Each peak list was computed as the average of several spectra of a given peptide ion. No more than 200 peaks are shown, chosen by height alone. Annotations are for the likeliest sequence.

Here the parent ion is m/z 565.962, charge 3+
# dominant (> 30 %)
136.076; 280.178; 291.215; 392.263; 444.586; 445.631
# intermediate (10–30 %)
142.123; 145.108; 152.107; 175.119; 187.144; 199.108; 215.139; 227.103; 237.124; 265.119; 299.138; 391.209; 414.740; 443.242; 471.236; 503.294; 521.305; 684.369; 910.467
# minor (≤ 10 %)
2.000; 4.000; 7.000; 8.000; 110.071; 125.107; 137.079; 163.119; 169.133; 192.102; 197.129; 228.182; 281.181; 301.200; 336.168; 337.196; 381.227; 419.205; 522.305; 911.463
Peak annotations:
291.215 → y1 +K(itraq4)
392.263 → y2 +T
521.305 → y3 +E
684.369 → y4 +Y
910.467 → y6 +PE
503.294 → y3-H2O
136.076 → immonium Y
145.108 → intact tag
137.079 → immonium Y+i
522.305 → y3+i
911.463 → y6+i
Sequences that fit: {"(itraq4)-LTYYTPEYETK(itraq4)": 0.99}
Modified residues: an iTRAQ 4-plex tag on the N-terminus and an iTRAQ 4-plex tag on K11
Intensity explained: 36%
Species: Arabidopsis thaliana

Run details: Sample from Arabidopsis thaliana. Fragmentation by HCD.